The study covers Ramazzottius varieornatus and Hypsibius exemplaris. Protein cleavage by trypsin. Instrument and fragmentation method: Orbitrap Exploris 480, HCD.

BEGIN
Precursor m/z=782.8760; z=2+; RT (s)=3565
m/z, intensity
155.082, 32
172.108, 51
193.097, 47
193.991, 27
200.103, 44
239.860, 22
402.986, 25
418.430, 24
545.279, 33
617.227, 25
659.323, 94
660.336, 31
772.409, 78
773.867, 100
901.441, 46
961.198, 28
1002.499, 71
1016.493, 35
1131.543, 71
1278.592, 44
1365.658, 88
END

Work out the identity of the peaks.
545.279 (y(5)); 659.323 (y(6) +N); 772.409 (y(7) +L); 1002.499 (y(9) +TE); 1131.543 (y(10) +E); 200.103 (b(2) +QA); 172.108 (a(2)); 773.867 (precursor-H2O^2)

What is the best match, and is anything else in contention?
QASFETELNANQGR, 0.90

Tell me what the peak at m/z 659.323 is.
m/z 659.323 represents y(6), namely the last 6 residues (NANQGR), charge 1+.